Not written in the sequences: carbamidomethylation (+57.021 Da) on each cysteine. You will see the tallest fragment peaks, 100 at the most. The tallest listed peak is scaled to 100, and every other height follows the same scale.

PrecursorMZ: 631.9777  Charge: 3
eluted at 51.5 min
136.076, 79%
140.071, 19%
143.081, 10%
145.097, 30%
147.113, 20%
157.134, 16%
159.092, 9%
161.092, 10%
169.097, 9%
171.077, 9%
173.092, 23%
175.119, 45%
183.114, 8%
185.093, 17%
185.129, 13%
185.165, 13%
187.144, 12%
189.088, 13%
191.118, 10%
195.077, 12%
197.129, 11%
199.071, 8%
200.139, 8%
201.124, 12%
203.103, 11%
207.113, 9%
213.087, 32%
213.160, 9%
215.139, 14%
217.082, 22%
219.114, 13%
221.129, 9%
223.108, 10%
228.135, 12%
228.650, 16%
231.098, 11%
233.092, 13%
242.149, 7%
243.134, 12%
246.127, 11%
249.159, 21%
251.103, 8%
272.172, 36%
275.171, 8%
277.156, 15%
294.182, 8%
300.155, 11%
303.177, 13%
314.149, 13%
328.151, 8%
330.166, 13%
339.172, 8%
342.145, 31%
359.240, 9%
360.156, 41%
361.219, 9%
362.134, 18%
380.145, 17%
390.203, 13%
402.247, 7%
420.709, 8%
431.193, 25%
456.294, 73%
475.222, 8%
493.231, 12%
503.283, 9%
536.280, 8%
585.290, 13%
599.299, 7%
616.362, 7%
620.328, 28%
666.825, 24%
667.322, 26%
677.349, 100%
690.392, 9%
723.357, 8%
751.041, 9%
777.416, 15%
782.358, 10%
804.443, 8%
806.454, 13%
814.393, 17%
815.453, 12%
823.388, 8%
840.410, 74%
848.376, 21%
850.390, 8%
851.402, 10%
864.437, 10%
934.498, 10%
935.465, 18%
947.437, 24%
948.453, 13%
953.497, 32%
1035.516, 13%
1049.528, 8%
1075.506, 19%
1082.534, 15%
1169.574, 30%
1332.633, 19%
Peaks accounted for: 175.119 -> y_1 +R, 272.172 -> y_2 +P, 620.328 -> y_5 +PNH, 677.349 -> y_6 +G, 840.410 -> y_7 +Y, 420.709 -> y_7 2+, 953.497 -> y_8 +L, 1082.534 -> y_9 +E, 1169.574 -> y_10 +S, 585.290 -> y_10 2+, 1332.633 -> y_11 +Y, 666.825 -> y_11 2+, 723.357 -> y_12 2+ +I, 231.098 -> b_2 +ET, 823.388 -> y_7-NH3, 213.087 -> b_2-H2O, 360.156 -> b_3-H2O, 431.193 -> b_4-H2O, 851.402 -> b_15-H2O 2+, 203.103 -> a_2, 330.166 -> int SEL, 362.134 -> int YSE-H2O, 380.145 -> int YSE, 493.231 -> int IYSE, 136.076 -> Y immonium, 667.322 -> y_11 2+ M+1
Leading candidate: ETFAIYSELYGPNHPR [firm]
Formula: C87H124N22O26
Calculated monoisotopic mass: 1892.9057 Da
Mass error: +2.9 ppm
Explained intensity: 43%
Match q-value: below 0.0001
Measured neutral mass: 1892.911 Da

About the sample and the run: Proteins were digested with trypsin. For these spectra the fragmentation method was HCD.